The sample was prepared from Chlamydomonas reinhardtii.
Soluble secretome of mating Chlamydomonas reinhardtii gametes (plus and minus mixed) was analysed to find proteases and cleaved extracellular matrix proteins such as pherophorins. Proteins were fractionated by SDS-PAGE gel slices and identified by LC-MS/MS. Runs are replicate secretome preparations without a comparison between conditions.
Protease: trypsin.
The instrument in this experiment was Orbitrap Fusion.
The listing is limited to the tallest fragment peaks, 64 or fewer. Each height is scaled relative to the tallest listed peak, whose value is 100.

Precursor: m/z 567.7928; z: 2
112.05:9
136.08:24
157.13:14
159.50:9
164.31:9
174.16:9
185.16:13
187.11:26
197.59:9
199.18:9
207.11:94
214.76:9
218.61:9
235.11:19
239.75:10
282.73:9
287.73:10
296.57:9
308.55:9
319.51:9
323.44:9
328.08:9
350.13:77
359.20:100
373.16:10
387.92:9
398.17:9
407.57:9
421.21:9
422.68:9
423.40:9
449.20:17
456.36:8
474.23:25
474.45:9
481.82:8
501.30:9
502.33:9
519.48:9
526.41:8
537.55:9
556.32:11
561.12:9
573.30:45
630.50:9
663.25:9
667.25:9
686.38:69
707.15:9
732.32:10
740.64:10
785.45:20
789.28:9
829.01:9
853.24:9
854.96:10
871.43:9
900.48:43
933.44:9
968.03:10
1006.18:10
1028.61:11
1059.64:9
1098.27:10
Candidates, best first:
1. SFDVLVDPSR (0.99)
Mods: none | Monoisotopic mass: 1133.5717 Da | Mass error: -0.6 ppm | Explained intensity: 50% | Species: Chlamydomonas reinhardtii | Precursor neutral mass: 1133.571 Da | Order not fixed by the main ion series: S1-F2, P8-R10
Fragment matches: 359.20 -> y3 | 474.23 -> y4 | 573.30 -> y5 | 686.38 -> y6 | 785.45 -> y7 | 900.48 -> y8 | 235.11 -> b2 | 350.13 -> b3 | 449.20 -> b4 | 207.11 -> a2 | 421.21 -> a4